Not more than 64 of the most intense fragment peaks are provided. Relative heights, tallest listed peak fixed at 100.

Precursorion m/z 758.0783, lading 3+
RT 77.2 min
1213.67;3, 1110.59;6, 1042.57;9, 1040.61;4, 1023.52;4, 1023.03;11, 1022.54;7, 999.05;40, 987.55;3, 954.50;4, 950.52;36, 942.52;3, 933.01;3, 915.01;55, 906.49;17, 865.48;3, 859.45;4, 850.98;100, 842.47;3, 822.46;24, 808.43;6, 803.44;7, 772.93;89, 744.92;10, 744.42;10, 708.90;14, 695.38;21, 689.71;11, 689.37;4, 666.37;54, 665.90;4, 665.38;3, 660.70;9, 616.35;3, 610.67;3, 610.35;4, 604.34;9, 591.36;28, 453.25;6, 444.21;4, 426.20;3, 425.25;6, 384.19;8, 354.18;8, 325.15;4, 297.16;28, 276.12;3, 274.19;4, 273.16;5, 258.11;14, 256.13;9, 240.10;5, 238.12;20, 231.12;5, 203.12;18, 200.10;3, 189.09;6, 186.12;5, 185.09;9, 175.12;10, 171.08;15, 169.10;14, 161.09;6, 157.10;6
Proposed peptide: TSSPAQGVGASVSALRPDLGFVR
Est. probability: 99%
PTMs: none
Error: +7.0 ppm
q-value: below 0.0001
Protein: Plasmolipin (Pllp, Q9DCU2)
Location: 12-34
Residues the ladder does not order: T1-S2, V12-R16, P17-D18, L19-F21
Interpreted peaks:
850.98: y_17^2
772.93: y_15^2
915.01: y_18^2
666.37: y_20^3
999.05: y_20^2
950.52: y_19^2
297.16: internal-PAQ
591.36: y_5
822.46: y_16^2
695.38: y_21^3
238.12: internal-SPA-H2O
906.49: y_18-NH3^2
171.08: b_2-H2O
708.90: y_13^2
258.11: b_3-H2O
169.10: internal-PA
744.42: y_14^2
744.92: y_14^2 iso1
175.12: y_1
185.09: internal-SP
1042.57: y_21^2
256.13: internal-SPA
354.18: internal-PAQG
384.19: internal-SPAQ
803.44: y_7
453.25: internal-PAQGV
189.09: b_2
161.09: a_2
157.10: internal-GV
274.19: y_2
444.21: b_5
665.38: y_12^2
942.52: y_8-NH3
426.20: b_5-H2O
276.12: b_3
842.47: y_17-NH3^2
1213.67: y_11-NH3
200.10: internal-AQ

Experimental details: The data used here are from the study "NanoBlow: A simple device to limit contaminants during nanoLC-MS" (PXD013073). The sample comes from Mus musculus. Sample details: material: brain tryptic digest; dose: 100 ng peptide injected. The peptides come from proteins digested with trypsin. How were the spectra acquired? On Q Exactive, using HCD.